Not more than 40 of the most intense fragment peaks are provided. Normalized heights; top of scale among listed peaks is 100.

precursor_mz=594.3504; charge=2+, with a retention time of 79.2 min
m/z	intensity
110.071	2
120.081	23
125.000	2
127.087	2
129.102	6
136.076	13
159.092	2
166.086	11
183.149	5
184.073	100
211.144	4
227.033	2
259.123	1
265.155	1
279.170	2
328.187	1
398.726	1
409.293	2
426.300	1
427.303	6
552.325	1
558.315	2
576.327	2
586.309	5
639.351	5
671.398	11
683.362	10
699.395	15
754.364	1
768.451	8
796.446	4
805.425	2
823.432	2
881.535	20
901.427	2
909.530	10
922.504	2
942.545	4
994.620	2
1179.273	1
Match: LPRQGFPIIF [99%]
Mods: none; Elemental formula: C59H90N14O12; Error: -0.0 ppm; Share of listed intensity explained: 44%; Cleavages seen: 6 of 9; Protein: Helicase MOV-10 (MOV10, Q9HCE1); Stretches of unproven order: L1-P2, R3-G5
Labelled peaks: 120.081 = imm. F | 166.086 = y1 | 183.149 = a2 | 211.144 = b2 | 279.170 = y2 | 398.726 = b7^2 | 552.325 = b5 | 586.309 = internal PRQGF | 671.398 = a6 | 683.362 = internal PRQGFP | 699.395 = b6 | 768.451 = a7 | 796.446 = b7 | 881.535 = a8 | 909.530 = b8

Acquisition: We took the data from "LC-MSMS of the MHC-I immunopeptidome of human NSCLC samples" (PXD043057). Source species: Homo sapiens. Experimental condition: material: lung tumor tissue; clinical group: non-small cell lung carcinoma; extract: MHC class I immunoprecipitation (W6/32), eluted peptides. Sample preparation did not include digestion with a protease. Instrument of acquisition: orbitrap.